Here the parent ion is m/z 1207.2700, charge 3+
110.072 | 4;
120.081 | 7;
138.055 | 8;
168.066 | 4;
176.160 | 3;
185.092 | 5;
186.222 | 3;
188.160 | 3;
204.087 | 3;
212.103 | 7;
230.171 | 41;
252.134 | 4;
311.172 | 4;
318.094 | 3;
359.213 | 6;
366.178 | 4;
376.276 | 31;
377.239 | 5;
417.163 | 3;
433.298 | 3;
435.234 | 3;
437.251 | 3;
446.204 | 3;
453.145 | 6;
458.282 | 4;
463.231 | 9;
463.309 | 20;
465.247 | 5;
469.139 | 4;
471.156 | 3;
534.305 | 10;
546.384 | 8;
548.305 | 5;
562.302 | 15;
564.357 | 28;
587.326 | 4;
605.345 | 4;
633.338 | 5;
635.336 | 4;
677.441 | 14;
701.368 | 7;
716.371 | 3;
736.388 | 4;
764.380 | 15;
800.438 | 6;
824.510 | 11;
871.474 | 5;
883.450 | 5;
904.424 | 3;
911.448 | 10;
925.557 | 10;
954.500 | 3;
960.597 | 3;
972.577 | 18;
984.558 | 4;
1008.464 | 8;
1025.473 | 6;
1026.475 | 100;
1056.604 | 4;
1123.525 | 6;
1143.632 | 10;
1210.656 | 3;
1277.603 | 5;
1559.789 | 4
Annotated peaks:
376.28 → y1
463.31 → y2
564.36 → y3
677.44 → y4
824.51 → y5
925.56 → y6
1056.60 → y7
1143.63 → y8
1559.79 → y12
377.24 → b1
548.31 → b3
635.34 → b4
764.38 → b5
911.45 → b6
1026.48 → b7
1123.53 → b8
1277.60 → b10
1008.46 → b7-H2O
736.39 → a5
883.45 → a6
212.10 → internal PN
252.13 → internal PPG
311.17 → internal PNV
318.09 → internal SDD
366.18 → internal PGPN
417.16 → internal VSDD
463.23 → internal PPGPN
465.25 → internal PGPNV
562.30 → internal PPGPNV
120.08 → imm F
230.17 → tag ion
Best match: (+229.16)-FGNSEFDPPGPNVATTTVSDDVSMTFITSK(+229.16)
Assignment confidence: almost certain, 99%
Next best: -
PTMs: a TMT 6/10/11-plex tag on the N-terminus and a TMT 6/10/11-plex tag on K30
Calculated mass: 3618.7805 Da
Intensity explained: 72%
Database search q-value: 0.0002

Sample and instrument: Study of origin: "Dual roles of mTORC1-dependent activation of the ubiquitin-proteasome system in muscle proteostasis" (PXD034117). organism=Mus musculus. Experimental condition: material: skeletal muscle. Enzyme used for proteolysis: trypsin. Instrument = Q Exactive HF.